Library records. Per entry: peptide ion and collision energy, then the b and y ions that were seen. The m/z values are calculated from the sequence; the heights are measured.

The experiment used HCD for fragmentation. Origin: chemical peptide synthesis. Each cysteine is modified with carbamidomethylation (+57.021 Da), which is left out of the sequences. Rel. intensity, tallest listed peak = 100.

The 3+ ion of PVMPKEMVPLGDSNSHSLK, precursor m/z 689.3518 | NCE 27
147.113 4 y1
197.128 35 b2
260.197 1 y2
328.169 15 b3
347.229 4 y3
386.701 4 y7++
407.204 7 b7++
444.215 3 y8++
456.738 12 b8++
472.725 5 y9++
484.288 3 y4
505.264 16 b9++
529.267 4 y10++
553.317 3 b5
561.806 5 b10++
571.320 4 y5
577.794 100 y11++
627.328 4 y12++
647.830 1 b12++
682.359 8 b6
685.363 5 y6
772.395 12 y7
813.400 13 b7
821.417 1 y15++
869.943 31 y16++
887.422 12 y8
903.929 3 b17++
912.468 47 b8
935.464 24 y17++
944.443 60 y9
984.998 5 y18++
1057.527 17 y10
1122.605 1 b10
1154.580 59 y11
1253.648 1 y12
1384.689 1 y13

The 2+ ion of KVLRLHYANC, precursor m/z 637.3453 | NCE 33
179.048 98 y1
228.171 9 b2
293.091 100 y2
341.255 4 b3
364.129 24 y3
374.253 36 b6++
455.785 65 b7++
491.303 64 b8++
497.356 28 b4
523.764 4 y8++
527.192 15 y4
548.325 64 b9++
573.298 3 y9++
610.440 16 b5
664.251 11 y5
747.499 74 b6
777.335 3 y6
910.562 32 b7
933.436 8 y7
981.599 34 b8
1046.520 30 y8
1095.642 18 b9
1145.588 17 y9

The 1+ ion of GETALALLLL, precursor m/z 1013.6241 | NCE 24
245.186 1 y2
359.156 1 b4
471.354 2 y4
472.240 6 b5
542.391 1 y5
543.277 20 b6
656.361 61 b7
769.445 100 b8
882.529 68 b9

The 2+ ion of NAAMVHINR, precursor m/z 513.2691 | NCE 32
175.119 32 y1
186.087 75 b2
257.124 68 b3
270.156 23 y4++
289.162 23 y2
319.690 13 y5++
385.211 20 y6++
388.165 14 b4
402.246 39 y3
420.729 21 y7++
456.248 13 y8++
487.233 8 b5
539.305 99 y4
624.292 5 b6
638.373 81 y5
769.414 96 y6
840.451 100 y7
911.488 10 y8

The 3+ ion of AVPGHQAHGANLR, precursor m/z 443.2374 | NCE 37
171.113 16 b2
175.119 36 y1
288.203 3 y2
334.185 31 y6++
402.246 10 y3
433.733 4 y8++
473.283 13 y4
502.263 23 y9++
530.305 100 y5
530.773 37 y10++
579.300 15 y11++
667.363 69 y6
738.401 91 y7
866.459 60 y8

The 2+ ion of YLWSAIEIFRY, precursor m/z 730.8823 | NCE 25
182.081 8 y1
277.155 50 b2
338.182 13 y2
463.234 19 b3
485.251 17 y3
550.266 15 b4
592.809 38 y9++
598.335 21 y4
621.303 10 b5
640.345 10 b10++
727.377 68 y5
840.461 49 y6
911.499 56 y7
998.531 98 y8
1184.610 100 y9

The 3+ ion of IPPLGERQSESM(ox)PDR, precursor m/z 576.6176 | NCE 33
175.119 11 y1
211.144 12 b2
387.199 3 y3
561.254 2 y9++
621.266 2 y5
654.286 12 y11++
710.828 13 y12++
759.354 100 y13++
807.881 9 y14++

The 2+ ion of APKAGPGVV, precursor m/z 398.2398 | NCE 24
118.086 51 y1
169.097 7 b2
217.155 6 y2
290.166 5 b7++
297.192 4 b3
339.700 43 b8++
362.721 87 y8++
368.229 3 b4
371.229 3 y4
425.251 4 b5
428.250 2 y5
499.287 3 y6
522.303 2 b6
579.325 74 b7
627.382 28 y7
678.393 100 b8
724.435 15 y8